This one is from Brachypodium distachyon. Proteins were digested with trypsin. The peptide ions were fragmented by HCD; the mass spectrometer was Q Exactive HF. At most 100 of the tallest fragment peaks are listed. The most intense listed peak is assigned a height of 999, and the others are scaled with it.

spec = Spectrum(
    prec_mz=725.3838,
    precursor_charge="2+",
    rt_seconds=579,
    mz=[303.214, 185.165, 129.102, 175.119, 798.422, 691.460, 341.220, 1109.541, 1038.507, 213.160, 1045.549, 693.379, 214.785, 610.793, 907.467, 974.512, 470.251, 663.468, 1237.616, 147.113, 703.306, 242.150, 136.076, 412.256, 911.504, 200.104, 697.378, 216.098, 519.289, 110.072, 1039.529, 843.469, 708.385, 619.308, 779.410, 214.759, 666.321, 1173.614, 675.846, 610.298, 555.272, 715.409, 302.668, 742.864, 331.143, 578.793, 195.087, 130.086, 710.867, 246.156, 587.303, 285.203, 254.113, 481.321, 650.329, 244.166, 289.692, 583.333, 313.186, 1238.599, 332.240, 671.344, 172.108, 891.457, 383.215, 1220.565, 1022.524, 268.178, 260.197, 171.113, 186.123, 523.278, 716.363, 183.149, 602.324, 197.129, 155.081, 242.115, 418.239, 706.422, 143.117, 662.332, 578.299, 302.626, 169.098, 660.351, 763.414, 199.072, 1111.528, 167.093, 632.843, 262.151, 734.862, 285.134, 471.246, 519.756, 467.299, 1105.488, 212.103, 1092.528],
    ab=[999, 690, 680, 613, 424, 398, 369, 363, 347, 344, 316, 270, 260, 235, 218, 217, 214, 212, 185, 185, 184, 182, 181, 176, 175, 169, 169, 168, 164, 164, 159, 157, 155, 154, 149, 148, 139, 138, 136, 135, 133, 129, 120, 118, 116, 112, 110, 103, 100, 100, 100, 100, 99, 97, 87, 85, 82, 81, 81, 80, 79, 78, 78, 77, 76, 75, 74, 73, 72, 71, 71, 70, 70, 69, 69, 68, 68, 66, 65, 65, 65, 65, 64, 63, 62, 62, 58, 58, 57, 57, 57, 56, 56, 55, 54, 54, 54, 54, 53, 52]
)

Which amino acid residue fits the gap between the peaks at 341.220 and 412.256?
Gap of 71.036 observed, consistent with residue mass 71.037 for alanine (A).

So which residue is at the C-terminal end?
Arginine, symbol R.

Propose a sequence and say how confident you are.
VLQAMQLM[+15.9949]TDKR (prob. 98%)

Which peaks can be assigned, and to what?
[(175.12, "y1"), (303.21, "y2"), (418.24, "y3"), (519.29, "y4"), (666.32, "y5"), (779.41, "y6"), (907.47, "y7"), (1038.51, "y8"), (519.76, "y8++"), (1109.54, "y9"), (555.27, "y9++"), (1237.62, "y10"), (619.31, "y10++"), (675.85, "y11++"), (213.16, "b2"), (341.22, "b3"), (412.26, "b4"), (602.32, "y5-CH4SO"), (715.41, "y6-CH4SO"), (843.47, "y7-CH4SO"), (974.51, "y8-CH4SO"), (1045.55, "y9-CH4SO"), (1092.53, "y9-NH3"), (523.28, "y9-CH4SO++"), (1220.57, "y10-NH3"), (587.30, "y10-CH4SO++"), (610.30, "y10-H2O++"), (610.79, "y10-NH3++"), (185.17, "a2"), (693.38, "prec-CH4SO++"), (313.19, "int(LQA)"), (331.14, "int(QAM)")]
Further peaks fit a co-eluting peptide: KRPVPIPGSGM[+15.9949]QLTNISHAR [z=3] - y2 246.16, b2 285.20, y3 383.22, b4 481.32, y5 583.33, b6 691.46, y6 697.38, y7 798.42, y8 911.50